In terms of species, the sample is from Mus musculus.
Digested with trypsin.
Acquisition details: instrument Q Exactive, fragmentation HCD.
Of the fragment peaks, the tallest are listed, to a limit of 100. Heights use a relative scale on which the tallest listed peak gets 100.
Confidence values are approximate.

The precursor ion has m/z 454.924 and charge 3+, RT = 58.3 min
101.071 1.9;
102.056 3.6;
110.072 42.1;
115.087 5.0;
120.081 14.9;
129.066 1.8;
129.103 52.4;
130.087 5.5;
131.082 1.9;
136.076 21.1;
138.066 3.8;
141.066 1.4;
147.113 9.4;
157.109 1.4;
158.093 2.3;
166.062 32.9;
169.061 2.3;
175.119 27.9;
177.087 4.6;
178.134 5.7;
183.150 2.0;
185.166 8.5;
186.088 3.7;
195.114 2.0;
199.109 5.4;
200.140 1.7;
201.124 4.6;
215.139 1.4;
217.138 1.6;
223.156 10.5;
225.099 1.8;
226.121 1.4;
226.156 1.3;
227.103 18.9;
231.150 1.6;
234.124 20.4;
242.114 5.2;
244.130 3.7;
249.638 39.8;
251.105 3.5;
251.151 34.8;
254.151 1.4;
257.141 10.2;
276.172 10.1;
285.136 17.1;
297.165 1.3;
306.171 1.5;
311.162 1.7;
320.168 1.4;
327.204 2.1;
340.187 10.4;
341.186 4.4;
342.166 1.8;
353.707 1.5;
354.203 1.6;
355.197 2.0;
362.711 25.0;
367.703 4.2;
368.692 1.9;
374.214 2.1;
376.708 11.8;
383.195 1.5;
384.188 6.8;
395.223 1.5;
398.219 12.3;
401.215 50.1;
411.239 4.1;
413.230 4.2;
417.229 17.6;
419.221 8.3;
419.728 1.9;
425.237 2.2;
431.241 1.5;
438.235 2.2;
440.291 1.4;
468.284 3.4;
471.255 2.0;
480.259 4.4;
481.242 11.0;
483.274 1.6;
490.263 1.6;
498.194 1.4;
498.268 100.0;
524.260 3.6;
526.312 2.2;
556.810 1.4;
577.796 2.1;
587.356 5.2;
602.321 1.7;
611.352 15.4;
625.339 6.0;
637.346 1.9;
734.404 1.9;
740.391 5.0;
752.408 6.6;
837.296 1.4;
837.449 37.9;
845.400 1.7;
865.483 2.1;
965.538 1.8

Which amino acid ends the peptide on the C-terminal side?
Arginine, R.

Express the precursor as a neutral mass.
The m/z less the proton mass (1.00728), all multiplied by 3, is 1361.750 Da.

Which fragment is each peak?
175.12 → y1 +R
401.22 → y3 +PE
498.27 → y4 +P
249.64 → y4^2
611.35 → y5 +L
740.39 → y6 +E
837.45 → y7 +P
965.54 → y8 +K
483.27 → y8^2
556.81 → y9^2 +F
625.34 → y10^2 +H
417.23 → y10^3
251.15 → b2 +IH
398.22 → b3 +F
526.31 → b4 +K
752.41 → b6 +PE
376.71 → b6^2
157.11 → y1-H2O
158.09 → y1-NH3
384.19 → y3-NH3
480.26 → y4-H2O
481.24 → y4-NH3
734.40 → b6-H2O
367.70 → b6-H2O^2
223.16 → a2
195.11 → int(PP)
199.11 → int(PE-CO)
226.16 → int(KP)
227.10 → int(PE)
257.14 → int(HF-CO)
276.17 → int(FK)
285.14 → int(HF)
340.19 → int(PEL)
355.20 → int(KPE)
413.23 → int(HFK)
468.28 → int(KPEL)
102.06 → Imm-E
110.07 → Imm-H
120.08 → Imm-F

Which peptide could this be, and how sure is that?
IHFKPELPPER
Assignment confidence: firm